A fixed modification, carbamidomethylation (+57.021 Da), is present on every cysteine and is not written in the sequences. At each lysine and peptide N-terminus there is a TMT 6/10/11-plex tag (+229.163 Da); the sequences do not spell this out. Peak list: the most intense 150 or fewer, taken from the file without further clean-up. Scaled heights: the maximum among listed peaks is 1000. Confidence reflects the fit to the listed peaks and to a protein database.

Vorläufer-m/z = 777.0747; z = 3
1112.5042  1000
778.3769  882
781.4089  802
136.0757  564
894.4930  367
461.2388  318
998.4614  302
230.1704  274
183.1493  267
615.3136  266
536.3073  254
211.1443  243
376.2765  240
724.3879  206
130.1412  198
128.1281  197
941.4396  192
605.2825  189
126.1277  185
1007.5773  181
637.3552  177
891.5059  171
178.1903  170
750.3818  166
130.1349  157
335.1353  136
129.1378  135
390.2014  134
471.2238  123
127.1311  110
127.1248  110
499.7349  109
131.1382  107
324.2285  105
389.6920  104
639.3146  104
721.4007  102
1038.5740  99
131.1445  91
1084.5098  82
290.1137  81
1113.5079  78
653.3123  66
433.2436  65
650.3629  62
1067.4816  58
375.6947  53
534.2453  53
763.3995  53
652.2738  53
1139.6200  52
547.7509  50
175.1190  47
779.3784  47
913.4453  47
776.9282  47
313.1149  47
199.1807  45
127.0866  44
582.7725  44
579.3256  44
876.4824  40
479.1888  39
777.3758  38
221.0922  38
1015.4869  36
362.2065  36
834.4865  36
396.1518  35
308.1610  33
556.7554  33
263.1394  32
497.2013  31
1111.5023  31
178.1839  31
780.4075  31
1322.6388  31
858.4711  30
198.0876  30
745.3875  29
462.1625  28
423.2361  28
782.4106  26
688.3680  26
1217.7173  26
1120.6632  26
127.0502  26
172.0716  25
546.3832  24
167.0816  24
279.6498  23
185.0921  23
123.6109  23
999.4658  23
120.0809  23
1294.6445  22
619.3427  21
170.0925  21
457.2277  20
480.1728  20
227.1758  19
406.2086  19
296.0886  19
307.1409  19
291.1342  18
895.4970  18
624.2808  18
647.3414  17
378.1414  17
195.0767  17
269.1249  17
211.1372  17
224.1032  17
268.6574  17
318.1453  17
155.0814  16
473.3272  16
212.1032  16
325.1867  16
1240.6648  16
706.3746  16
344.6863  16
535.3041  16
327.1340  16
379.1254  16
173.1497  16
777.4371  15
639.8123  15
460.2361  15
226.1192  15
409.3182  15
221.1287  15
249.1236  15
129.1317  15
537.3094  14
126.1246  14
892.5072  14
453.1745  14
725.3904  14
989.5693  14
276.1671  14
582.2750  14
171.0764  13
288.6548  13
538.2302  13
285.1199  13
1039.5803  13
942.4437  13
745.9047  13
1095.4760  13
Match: CAPGYYGNPLLIGSTCK 0.99
Error: +0.5 ppm
Share of listed intensity explained: 66%
Cleavages seen: 14 of 16
Species: Homo sapiens
Precursor neutral mass: 2328.202 Da
Labelled peaks:
| m/z | ion |
|---|---|
| 376.2765 | y1 |
| 536.3073 | y2 |
| 268.6574 | y2 2+ |
| 637.3552 | y3 |
| 724.3879 | y4 |
| 781.4089 | y5 |
| 894.4930 | y6 |
| 1007.5773 | y7 |
| 1120.6632 | y8 |
| 1217.7173 | y9 |
| 647.3414 | y16 3+ |
| 390.2014 | b1 |
| 461.2388 | b2 |
| 615.3136 | b4 |
| 941.4396 | b6 |
| 998.4614 | b7 |
| 1112.5042 | b8 |
| 1322.6388 | b10 |
| 619.3427 | y3-H2O |
| 706.3746 | y4-H2O |
| 763.3995 | y5-H2O |
| 876.4824 | y6-H2O |
| 989.5693 | y7-H2O |
| 1095.4760 | b8-NH3 |
| 362.2065 | a1 |
| 433.2436 | a2 |
| 913.4453 | a6 |
| 1084.5098 | a8 |
| 1294.6445 | a10 |
| 127.0866 | int. PG-CO |
| 155.0814 | int. PG |
| 172.0716 | int. GN |
| 183.1493 | int. PL-CO |
| 199.1807 | int. LL-CO |
| 211.1443 | int. PL |
| 212.1032 | int. NP |
| 221.0922 | int. GY |
| 226.1192 | int. APG |
| 227.1758 | int. LL |
| 269.1249 | int. GNP |
| 318.1453 | int. PGY |
| 324.2285 | int. PLL |
| 325.1867 | int. NPL |
| 327.1340 | int. YY |
| 335.1353 | int. YGN |
| 538.2302 | int. PGYYG |
| 652.2738 | int. PGYYGN |
| 136.0757 | imm(Y) |
| 230.1704 | intact tag |
| 126.1246 | tag reporter |
| 126.1277 | tag reporter |
| 127.1248 | tag reporter |
| 127.1311 | tag reporter |
| 128.1281 | tag reporter |
| 129.1317 | tag reporter |
| 129.1378 | tag reporter |
| 130.1349 | tag reporter |
| 130.1412 | tag reporter |
| 131.1382 | tag reporter |
| 131.1445 | tag reporter |
| 537.3094 | y2 isotope |
| 725.3904 | y4 isotope |
| 782.4106 | y5 isotope |
| 895.4970 | y6 isotope |
| 942.4437 | b6 isotope |
| 999.4658 | b7 isotope |
| 1113.5079 | b8 isotope |

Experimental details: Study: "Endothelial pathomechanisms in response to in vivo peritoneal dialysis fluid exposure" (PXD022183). Material from Homo sapiens was analysed. Protein digestion was performed with trypsin. Instrument and fragmentation method: Q Exactive, HCD.